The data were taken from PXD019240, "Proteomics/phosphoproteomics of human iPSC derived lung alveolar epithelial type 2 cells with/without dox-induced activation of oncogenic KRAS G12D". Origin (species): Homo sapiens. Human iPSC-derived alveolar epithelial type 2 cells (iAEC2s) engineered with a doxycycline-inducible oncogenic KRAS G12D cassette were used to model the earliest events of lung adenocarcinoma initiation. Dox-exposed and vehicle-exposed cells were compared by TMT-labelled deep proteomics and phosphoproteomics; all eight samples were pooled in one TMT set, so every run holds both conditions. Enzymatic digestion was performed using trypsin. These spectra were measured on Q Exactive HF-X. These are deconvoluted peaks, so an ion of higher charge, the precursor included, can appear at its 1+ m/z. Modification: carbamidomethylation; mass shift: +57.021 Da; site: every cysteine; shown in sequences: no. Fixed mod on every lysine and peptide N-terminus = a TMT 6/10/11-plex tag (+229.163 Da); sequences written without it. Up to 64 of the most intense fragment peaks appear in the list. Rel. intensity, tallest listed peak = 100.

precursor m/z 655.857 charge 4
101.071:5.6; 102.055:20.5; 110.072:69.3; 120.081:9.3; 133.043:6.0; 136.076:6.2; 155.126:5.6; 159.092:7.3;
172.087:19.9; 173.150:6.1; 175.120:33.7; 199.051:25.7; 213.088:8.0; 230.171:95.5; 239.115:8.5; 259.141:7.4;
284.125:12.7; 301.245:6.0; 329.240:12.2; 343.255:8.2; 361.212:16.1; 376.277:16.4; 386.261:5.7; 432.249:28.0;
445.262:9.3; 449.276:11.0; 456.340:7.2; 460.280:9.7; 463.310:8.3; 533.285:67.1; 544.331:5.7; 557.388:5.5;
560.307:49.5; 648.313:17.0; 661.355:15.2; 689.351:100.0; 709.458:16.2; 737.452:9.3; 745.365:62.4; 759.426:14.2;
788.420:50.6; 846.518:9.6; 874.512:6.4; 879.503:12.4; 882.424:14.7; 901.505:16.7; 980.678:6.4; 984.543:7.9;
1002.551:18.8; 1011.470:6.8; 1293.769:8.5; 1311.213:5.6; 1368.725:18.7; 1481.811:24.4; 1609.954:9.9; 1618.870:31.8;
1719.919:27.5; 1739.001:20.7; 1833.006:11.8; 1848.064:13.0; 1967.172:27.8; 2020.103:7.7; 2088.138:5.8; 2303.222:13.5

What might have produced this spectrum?
MAQEVLTHLKEHPDAWTR (confident, 99%)

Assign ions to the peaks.
| m/z | ion |
|---|---|
| 175.120 | y1 |
| 533.285 | y4 |
| 648.313 | y5 |
| 745.365 | y6 |
| 882.424 | y7 |
| 1011.470 | y8 |
| 1368.725 | y9 |
| 1481.811 | y10 |
| 1618.870 | y11 |
| 1719.919 | y12 |
| 1833.006 | y13 |
| 361.212 | b1 |
| 432.249 | b2 |
| 560.307 | b3 |
| 689.351 | b4 |
| 788.420 | b5 |
| 901.505 | b6 |
| 1002.551 | b7 |
| 1609.954 | b10 |
| 1739.001 | b11 |
| 2088.138 | b14 |
| 259.141 | y2-NH3 |
| 984.543 | b7-H2O |
| 661.355 | a4 |
| 213.088 | int(PD) |
| 239.115 | int(TH) |
| 284.125 | int(PDA) |
| 709.458 | int(THLK) |
| 737.452 | int(HLKE) |
| 101.071 | immonium Q |
| 102.055 | immonium E |
| 110.072 | immonium H |
| 159.092 | immonium W |
| 230.171 | intact tag |